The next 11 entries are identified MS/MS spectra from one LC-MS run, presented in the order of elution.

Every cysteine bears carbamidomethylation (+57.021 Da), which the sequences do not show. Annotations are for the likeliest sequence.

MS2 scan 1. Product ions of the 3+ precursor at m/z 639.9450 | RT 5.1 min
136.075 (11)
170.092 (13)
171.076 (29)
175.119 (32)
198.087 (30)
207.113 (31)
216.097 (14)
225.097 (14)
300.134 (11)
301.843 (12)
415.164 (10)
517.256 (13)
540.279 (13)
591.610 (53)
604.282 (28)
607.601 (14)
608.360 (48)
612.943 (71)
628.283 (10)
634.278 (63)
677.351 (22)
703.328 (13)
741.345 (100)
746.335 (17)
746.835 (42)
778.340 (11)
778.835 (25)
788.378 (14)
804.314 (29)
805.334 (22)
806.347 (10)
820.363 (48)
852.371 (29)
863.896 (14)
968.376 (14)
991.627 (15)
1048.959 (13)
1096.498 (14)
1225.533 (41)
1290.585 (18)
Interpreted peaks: {"y1": 175.12, "y6": 805.33, "y8": 1096.50, "y9": 1225.53, "y12++": 778.34, "b2": 216.10, "y6-CH4SO": 741.35, "y9-H2O++": 604.28, "y10-CH4SO": 1290.59, "y12-CH4SO++": 746.34, "b2-H2O": 198.09, "b7-H2O": 804.31, "b8-NH3": 968.38, "precursor-NH3+++": 634.28, "Imm-Y": 136.08}
Leading candidate: QSFSNEEYKHM(ox)M(ox)QAR, probable, 90%
Molecular formula: C79H120N24O28S2 | Mass error: -0.7 ppm | Intensity explained: 43% | Source protein: Uncharacterized protein (SMACR_04656, A0A8S8ZA73) | Neutral mass: 1916.813 Da | Order not fixed by the main ion series: Q1-S2, S4-E6, Y8-K9, H10-A14

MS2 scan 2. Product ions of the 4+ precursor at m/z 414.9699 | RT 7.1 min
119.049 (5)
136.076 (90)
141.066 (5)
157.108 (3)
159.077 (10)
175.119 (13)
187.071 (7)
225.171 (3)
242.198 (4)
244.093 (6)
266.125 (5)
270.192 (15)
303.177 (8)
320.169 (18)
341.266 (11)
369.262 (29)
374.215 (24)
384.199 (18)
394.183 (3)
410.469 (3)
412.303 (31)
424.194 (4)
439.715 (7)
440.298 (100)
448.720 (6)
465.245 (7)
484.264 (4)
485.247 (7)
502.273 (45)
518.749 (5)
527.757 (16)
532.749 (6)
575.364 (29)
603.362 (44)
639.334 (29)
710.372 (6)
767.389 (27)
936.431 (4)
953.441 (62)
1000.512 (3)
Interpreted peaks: {"y1": 175.12, "y2": 303.18, "y3": 374.22, "y4": 502.27, "y5": 639.33, "y5++": 320.17, "y6": 710.37, "y7": 767.39, "y7++": 384.20, "y8++": 448.72, "y10++": 527.76, "b2": 270.19, "b3": 369.26, "b4": 440.30, "b5": 603.36, "y1-H2O": 157.11, "y4-H2O": 484.26, "y4-NH3": 485.25, "y8-H2O++": 439.72, "y9-NH3": 936.43, "y10-H2O++": 518.75, "b9-H2O++": 465.25, "b10-H2O": 1000.51, "a2": 242.20, "a3": 341.27, "a4": 412.30, "a5": 575.36, "precursor-H2O++++": 410.47, "internal TG-H2O": 141.07, "internal TG": 159.08, "internal GE": 187.07, "internal GEG": 244.09, "internal HQ": 266.13, "internal GAHQ": 394.18, "Imm-Y": 136.08}
Leading candidate: RIVAYTGEGAHQAQR, secure, 99%
Molecular formula: C70H113N25O22 | Mass error: +0.8 ppm | Intensity explained: 89% | Source protein: Alanine--tRNA ligase (ALA1, A0A8S8ZG11) | Neutral mass: 1655.850 Da | Order not fixed by the main ion series: R1-I2, T6-G7

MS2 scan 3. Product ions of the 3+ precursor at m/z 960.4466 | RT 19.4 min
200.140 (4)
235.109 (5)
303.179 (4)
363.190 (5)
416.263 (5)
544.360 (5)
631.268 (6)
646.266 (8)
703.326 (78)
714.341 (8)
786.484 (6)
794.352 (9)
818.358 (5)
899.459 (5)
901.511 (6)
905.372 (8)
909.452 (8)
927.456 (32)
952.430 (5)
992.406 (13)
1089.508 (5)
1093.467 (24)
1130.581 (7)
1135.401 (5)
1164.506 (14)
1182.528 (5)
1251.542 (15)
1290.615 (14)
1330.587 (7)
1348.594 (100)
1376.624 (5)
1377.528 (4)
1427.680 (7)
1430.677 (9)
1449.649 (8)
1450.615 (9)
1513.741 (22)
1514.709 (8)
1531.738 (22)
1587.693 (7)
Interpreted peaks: {"y3": 363.19, "y6": 703.33, "y7": 818.36, "y8": 905.37, "y9": 992.41, "y10": 1093.47, "y11": 1164.51, "y12": 1251.54, "y13": 1348.59, "y14": 1449.65, "b9": 927.46, "b14": 1430.68, "b15": 1531.74, "y13-H2O": 1330.59, "b9-H2O": 909.45, "b15-H2O": 1513.74, "b15-NH3": 1514.71, "a9": 899.46}
Leading candidate: KSVESTASHPTGTFTPSATSSDPNESEK, probable, 90%
Molecular formula: C119H187N33O50 | Mass error: +2.6 ppm | Intensity explained: 73% | Source protein: Maintenance of telomere capping protein 1 (SMACR_00555, A0A8S9A306) | Neutral mass: 2878.318 Da | Order not fixed by the main ion series: K1-H9, P10-F14, P23-E25, S26-K28

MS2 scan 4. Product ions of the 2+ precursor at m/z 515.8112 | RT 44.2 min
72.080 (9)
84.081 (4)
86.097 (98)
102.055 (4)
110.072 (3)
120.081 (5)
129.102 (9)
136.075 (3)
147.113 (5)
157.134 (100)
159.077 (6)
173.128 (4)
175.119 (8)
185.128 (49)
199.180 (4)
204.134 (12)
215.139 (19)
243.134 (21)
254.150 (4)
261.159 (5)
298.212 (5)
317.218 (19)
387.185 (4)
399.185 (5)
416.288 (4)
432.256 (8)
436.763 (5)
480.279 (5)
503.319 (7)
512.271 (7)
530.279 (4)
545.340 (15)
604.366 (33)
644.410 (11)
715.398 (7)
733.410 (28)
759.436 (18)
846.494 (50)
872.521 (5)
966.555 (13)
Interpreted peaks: {"y1": 147.11, "y2": 204.13, "y3": 317.22, "y4": 416.29, "y5": 503.32, "y6": 604.37, "y7": 733.41, "y8": 846.49, "b2": 185.13, "b3": 298.21, "y1-H2O": 129.10, "y7-H2O": 715.40, "a2": 157.13, "internal LE-CO": 215.14, "internal LE": 243.13, "Imm-V": 72.08, "Imm-K-NH3": 84.08, "Imm-L/I": 86.10, "Imm-E": 102.06}
Leading candidate: AILETSVLGK, secure, 99%
Molecular formula: C46H83N11O15 | Mass error: +0.8 ppm | Intensity explained: 77% | Source protein: Uncharacterized protein (SMACR_08064, A0A8S8ZLR4) | Neutral mass: 1029.608 Da | Order not fixed by the main ion series: A1-I2

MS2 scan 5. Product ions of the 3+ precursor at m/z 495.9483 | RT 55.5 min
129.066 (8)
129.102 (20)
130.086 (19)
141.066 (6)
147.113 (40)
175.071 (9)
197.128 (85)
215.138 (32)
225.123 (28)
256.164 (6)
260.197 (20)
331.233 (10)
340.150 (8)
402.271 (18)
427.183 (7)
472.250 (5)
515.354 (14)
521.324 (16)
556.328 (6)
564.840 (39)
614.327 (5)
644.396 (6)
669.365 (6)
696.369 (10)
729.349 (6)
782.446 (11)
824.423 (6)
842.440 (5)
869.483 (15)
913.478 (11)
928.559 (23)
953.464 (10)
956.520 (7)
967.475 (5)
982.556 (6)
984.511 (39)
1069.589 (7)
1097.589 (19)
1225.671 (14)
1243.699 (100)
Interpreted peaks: {"y1": 147.11, "y2": 260.20, "y3": 331.23, "y4": 402.27, "y5": 515.35, "y6": 644.40, "y8": 928.56, "y9++": 521.32, "y10++": 564.84, "y11": 1243.70, "b7": 842.44, "y1-H2O": 129.10, "y1-NH3": 130.09, "y10-NH3++": 556.33, "b2-H2O": 225.12, "b3-H2O": 340.15, "b4-H2O": 427.18, "b6-H2O": 696.37, "b7-H2O": 824.42, "b8-H2O": 953.46, "a2": 215.14, "internal LAA": 256.16, "internal DSLR": 472.25}
Leading candidate: ELDSLRQELAAIK, secure, 99%
Molecular formula: C64H112N18O22 | Mass error: +2.2 ppm | Intensity explained: 63% | Source protein: Uncharacterized protein (SMACR_03465, A0A8S8ZXP4) | Neutral mass: 1484.823 Da | Order not fixed by the main ion series: E1-L2, R6-Q7

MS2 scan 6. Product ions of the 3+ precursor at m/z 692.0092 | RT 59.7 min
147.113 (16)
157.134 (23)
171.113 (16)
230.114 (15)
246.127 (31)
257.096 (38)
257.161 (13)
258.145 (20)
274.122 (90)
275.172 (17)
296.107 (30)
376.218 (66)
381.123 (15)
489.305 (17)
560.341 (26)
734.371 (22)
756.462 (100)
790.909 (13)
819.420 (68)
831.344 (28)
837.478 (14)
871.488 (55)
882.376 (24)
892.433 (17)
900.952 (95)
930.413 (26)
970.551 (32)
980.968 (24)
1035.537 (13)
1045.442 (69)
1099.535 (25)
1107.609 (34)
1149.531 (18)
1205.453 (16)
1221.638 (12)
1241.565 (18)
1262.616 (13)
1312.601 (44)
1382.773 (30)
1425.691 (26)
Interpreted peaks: {"y1": 147.11, "y2": 275.17, "y3": 376.22, "y4": 489.31, "y5": 560.34, "y7": 756.46, "y8": 871.49, "y9": 970.55, "y10": 1107.61, "y13++": 734.37, "y14++": 790.91, "y15++": 819.42, "y16++": 900.95, "y17++": 980.97, "b2": 274.12, "y2-H2O": 257.16, "y2-NH3": 258.15, "y16-NH3++": 892.43, "a2": 246.13, "internal GL": 171.11, "internal TQ": 230.11, "internal CYG": 381.12}
Leading candidate: LCYGLDMNHVDPVAITQK, secure, 99%
Molecular formula: C90H144N24O28S2 | Mass error: +1.7 ppm | Intensity explained: 63% | Source protein: Ribonucleoside-diphosphate reductase (SMACR_07771, A0A8S8ZNK6) | Neutral mass: 2073.006 Da | Order not fixed by the main ion series: D6-N8, P12-V13

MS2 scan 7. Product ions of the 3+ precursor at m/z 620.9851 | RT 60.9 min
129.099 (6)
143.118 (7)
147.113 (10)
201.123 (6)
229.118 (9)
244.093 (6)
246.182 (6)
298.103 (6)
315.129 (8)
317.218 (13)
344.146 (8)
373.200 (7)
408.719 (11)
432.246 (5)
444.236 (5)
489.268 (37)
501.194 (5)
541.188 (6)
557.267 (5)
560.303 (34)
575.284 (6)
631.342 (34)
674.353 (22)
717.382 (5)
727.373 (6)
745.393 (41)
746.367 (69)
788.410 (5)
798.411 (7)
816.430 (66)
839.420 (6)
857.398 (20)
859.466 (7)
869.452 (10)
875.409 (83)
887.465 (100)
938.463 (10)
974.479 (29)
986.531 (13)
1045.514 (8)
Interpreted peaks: {"y1": 147.11, "y2": 246.18, "y3": 317.22, "y4": 432.25, "y5": 489.27, "y6": 560.30, "y7": 631.34, "y8": 746.37, "y9": 875.41, "y10": 974.48, "y11": 1045.51, "b5": 575.28, "b6": 674.35, "b7": 745.39, "b7++": 373.20, "b8": 816.43, "b8++": 408.72, "b9": 887.47, "b9++": 444.24, "b10": 986.53, "y9-H2O": 857.40, "b8-H2O": 798.41, "b9-H2O": 869.45, "a9": 859.47, "internal TV": 201.12, "internal VE": 229.12, "internal AGD": 244.09, "internal DAAG": 315.13, "internal VED": 344.15}
Leading candidate: KVMDTVAAAVEDAAGDAVK, secure, 99%
Molecular formula: C78H133N21O29S | Mass error: +1.9 ppm | Intensity explained: 91% | Source protein: Uncharacterized protein (SMACR_00159, A0A8S8ZG49) | Neutral mass: 1859.933 Da | Order not fixed by the main ion series: K1-T5

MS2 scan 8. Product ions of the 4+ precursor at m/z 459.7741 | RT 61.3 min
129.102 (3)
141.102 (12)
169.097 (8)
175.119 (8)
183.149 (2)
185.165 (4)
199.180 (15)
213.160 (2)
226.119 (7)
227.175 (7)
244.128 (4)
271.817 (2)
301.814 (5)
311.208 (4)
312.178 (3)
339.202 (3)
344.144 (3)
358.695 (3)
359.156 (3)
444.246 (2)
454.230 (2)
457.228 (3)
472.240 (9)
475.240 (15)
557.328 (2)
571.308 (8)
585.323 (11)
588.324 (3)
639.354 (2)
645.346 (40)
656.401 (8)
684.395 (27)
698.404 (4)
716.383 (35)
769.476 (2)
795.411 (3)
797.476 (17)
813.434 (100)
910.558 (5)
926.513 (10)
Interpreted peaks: {"y1": 175.12, "y2": 312.18, "y3": 475.24, "y4": 588.32, "y5": 645.35, "y6": 716.38, "y6++": 358.70, "y7": 813.43, "y7+++": 271.82, "y8": 926.51, "b2": 213.16, "b5": 571.31, "b6": 684.40, "b7": 797.48, "b8": 910.56, "y3-H2O": 457.23, "a2": 185.17, "a6": 656.40, "a7": 769.48, "internal PA-CO": 141.10, "internal PA": 169.10, "internal LI-CO": 199.18, "internal PAG": 226.12, "internal LI": 227.18, "internal KD": 244.13, "internal LPAG": 339.20, "internal DDL": 344.14, "internal KDD": 359.16, "internal KDDL": 472.24}
Leading candidate: LVKDDLIILPAGIYHR, secure, 99%
Molecular formula: C86H142N22O22 | Mass error: +0.2 ppm | Intensity explained: 90% | Source protein: Acireductone dioxygenase (ADI1, A0A8S8ZF69) | Neutral mass: 1835.067 Da | Order not fixed by the main ion series: L1-V2, K3-D5

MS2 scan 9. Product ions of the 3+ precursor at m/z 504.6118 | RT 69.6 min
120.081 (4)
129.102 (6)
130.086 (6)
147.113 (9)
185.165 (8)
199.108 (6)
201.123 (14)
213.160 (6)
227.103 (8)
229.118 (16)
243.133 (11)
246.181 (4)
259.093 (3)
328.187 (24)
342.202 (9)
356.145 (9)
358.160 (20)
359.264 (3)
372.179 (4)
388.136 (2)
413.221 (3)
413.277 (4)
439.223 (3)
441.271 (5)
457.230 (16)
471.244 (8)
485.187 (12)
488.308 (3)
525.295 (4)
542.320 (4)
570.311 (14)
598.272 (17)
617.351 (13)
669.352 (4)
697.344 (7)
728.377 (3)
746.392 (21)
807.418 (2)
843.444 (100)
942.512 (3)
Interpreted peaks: {"y1": 147.11, "y2": 246.18, "y3": 359.26, "y4": 488.31, "y5": 617.35, "y6": 746.39, "y7": 843.44, "y8": 942.51, "b2": 213.16, "b3": 328.19, "b4": 441.27, "b5": 570.31, "y1-H2O": 129.10, "y1-NH3": 130.09, "y6-H2O": 728.38, "y7-H2O++": 413.22, "a2": 185.17, "a4": 413.28, "a5": 542.32, "internal PE-CO": 199.11, "internal LD-CO": 201.12, "internal PE": 227.10, "internal LD": 229.12, "internal LE": 243.13, "internal EE": 259.09, "internal LDL": 342.20, "internal PEE": 356.15, "internal DLE": 358.16, "internal EEL": 372.18, "internal EEE": 388.14, "internal DLEV": 457.23, "internal LDLE": 471.24, "internal PEEE": 485.19, "internal PEEEL": 598.27, "internal PEEELV": 697.34}
Leading candidate: VLDLEVPEEELVK, secure, 99%
Molecular formula: C68H114N14O24 | Mass error: +0.4 ppm | Intensity explained: 96% | Source protein: dihydroxy-acid dehydratase (SMACR_02748, A0A8S9A2C2) | Neutral mass: 1510.814 Da | Order not fixed by the main ion series: V1-L2

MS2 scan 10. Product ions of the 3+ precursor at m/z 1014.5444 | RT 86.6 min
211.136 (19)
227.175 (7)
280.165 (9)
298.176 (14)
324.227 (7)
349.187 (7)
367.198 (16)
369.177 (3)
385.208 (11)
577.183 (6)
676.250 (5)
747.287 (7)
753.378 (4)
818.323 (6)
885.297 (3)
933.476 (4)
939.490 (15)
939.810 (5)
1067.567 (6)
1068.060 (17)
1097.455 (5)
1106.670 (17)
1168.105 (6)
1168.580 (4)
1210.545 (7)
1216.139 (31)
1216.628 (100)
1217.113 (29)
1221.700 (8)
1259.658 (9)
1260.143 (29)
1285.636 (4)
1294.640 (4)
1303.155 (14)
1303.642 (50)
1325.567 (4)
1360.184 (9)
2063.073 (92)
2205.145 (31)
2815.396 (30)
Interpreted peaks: {"y9": 1106.67, "y10": 1221.70, "y19": 2063.07, "y20++": 1067.57, "y21": 2205.15, "y23++": 1216.14, "y24++": 1259.66, "y25++": 1303.16, "y27": 2815.40, "b2": 227.18, "b3": 324.23, "y25-NH3++": 1294.64, "internal PLS-H2O": 280.17, "internal PLS": 298.18, "internal PEAA": 369.18, "internal PLSS": 385.21}
Leading candidate: LLPLSSPEAAPSTAEVAADDTTSLFLLRR, probable, 90%
Molecular formula: C134H221N35O45 | Mass error: +1.1 ppm | Intensity explained: 45% | Source protein: Sec39 domain-containing protein (SMACR_04042, A0A8S8ZZ44) | Neutral mass: 3040.611 Da | Order not fixed by the main ion series: P7-E8, P11-D19, T21-R29

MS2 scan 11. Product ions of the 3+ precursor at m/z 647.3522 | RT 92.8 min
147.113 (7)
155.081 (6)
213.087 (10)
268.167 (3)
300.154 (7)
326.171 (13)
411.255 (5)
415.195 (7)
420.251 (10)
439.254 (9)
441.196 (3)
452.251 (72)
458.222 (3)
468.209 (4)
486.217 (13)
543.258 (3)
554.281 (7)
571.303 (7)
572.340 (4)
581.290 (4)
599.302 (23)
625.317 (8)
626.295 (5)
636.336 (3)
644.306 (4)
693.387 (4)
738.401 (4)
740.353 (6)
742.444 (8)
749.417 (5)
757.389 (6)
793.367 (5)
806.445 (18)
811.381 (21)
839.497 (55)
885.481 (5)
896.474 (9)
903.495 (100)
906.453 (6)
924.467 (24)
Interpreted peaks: {"y1": 147.11, "y5": 636.34, "y6": 749.42, "y7": 806.45, "y8": 903.50, "y8++": 452.25, "b3": 300.15, "b5": 486.22, "b6": 599.30, "b8": 811.38, "b9": 924.47, "y5-CH4SO": 572.34, "y7-CH4SO": 742.44, "y8-CH4SO": 839.50, "y8-CH4SO++": 420.25, "b5-H2O": 468.21, "b6-H2O": 581.29, "b8-H2O": 793.37, "b9-H2O": 906.45, "a5": 458.22, "a6": 571.30, "a9": 896.47, "internal PG": 155.08, "internal PD": 213.09, "internal IPG": 268.17, "internal LPD": 326.17, "internal LPDL": 439.25, "internal PGLM(ox)Q": 543.26, "internal PGLM(ox)QT": 644.31}
Leading candidate: LGEDALPDLIPGLM(ox)QTLK, secure, 99%
Molecular formula: C86H146N20O28S | Mass error: +0.6 ppm | Intensity explained: 88% | Source protein: eIF-2-alpha kinase activator GCN1 (SMACR_07644, A0A8S8ZWV6) | Neutral mass: 1939.035 Da | Order not fixed by the main ion series: L1-E3, D4-A5, P7-D8, M14-L17

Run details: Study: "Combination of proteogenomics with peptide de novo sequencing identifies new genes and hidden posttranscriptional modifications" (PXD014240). Sample source (organism): Sordaria macrospora. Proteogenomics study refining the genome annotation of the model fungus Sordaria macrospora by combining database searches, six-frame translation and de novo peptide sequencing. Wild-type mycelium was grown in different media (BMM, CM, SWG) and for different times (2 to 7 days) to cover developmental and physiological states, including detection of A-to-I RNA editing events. Experimental condition: strain: R19027 (wild type); genotype: wild type; genome: PRJNA391581; material: mycelium; time: 7 days; medium: BMM liquid medium; method: trypsin digestion, pH 8. The protein sample was treated with trypsin for digestion.